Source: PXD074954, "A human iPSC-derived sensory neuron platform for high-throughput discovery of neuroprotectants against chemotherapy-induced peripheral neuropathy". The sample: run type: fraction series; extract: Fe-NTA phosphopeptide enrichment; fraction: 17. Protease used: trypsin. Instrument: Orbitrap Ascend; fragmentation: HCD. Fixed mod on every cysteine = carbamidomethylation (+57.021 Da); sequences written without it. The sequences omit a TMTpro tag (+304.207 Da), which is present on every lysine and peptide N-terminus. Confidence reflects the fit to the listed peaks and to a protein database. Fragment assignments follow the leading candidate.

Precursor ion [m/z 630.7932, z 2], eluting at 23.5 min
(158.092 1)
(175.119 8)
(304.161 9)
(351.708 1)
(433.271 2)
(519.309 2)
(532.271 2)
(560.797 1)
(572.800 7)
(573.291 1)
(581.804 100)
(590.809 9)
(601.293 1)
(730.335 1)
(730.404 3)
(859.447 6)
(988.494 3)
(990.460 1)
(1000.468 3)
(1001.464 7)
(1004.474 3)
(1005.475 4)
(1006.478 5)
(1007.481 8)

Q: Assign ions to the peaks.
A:
y1	175.12
y2	304.16
y4	532.27
b1	433.27
y1-NH3	158.09
y5-H3PO4	601.29
y6-H3PO4	730.34
b4-H3PO4	730.40
b5-H3PO4	859.45
b6-H3PO4	988.49
prec-H3PO4++	581.80

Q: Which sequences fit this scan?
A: QES(+79.97)VEER - almost certain, 99%

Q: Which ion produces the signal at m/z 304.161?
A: The peak at m/z 304.161 is the ion y2, which here means the last 2 residues (ER), charge 1+.

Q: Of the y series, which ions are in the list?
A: y1, y2 and y4.

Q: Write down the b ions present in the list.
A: b1.